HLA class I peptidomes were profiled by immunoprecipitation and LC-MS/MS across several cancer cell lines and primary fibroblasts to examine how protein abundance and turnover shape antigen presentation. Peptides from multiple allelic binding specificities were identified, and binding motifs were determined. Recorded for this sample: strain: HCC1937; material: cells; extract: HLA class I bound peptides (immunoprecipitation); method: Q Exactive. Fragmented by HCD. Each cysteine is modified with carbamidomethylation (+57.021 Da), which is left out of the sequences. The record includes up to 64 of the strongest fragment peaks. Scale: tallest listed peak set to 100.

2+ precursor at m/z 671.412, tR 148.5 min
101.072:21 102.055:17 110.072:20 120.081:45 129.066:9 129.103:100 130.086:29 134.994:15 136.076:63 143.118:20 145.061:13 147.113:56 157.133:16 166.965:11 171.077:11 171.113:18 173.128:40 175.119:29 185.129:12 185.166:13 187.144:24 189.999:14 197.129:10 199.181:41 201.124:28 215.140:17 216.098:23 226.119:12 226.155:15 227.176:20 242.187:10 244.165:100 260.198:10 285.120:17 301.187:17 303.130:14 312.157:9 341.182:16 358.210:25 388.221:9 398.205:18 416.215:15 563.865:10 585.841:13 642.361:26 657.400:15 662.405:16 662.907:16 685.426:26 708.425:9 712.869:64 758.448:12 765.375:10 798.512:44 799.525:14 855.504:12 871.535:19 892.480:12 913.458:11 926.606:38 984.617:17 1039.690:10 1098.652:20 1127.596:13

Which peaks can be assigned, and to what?
y1 +K 147.113
y2 +P 244.165
y3 +N 358.210
y6 +TLL 685.426
y7 +L 798.512
y8 +K 926.606
y9 +L 1039.690
y10++ +S 563.865
b2 +SG 145.061
b3 +A 216.098
b4 +S 303.130
b5 +L 416.215
b7 +KL 657.400
b8 +T 758.448
b9 +L 871.535
b10 +L 984.617
b11 +N 1098.652
y1-H2O 129.103
y1-NH3 130.086
y2-H2O 226.155
y3-NH3 341.182
b4-H2O 285.120
b5-H2O 398.205
a5 388.221
p-H2O++ 662.405
p-H2O++ isotope 662.907

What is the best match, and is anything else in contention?
* SGASLKLTLLNPK: 99%

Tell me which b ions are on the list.
b2, b3, b4, b5, b7, b8, b9, b10 and b11.

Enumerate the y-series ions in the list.
y1, y2, y3, y6, y7, y8, y9 and y10.

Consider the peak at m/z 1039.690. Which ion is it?
m/z 1039.690 represents y9, namely the last 9 residues (LKLTLLNPK), charge 1+.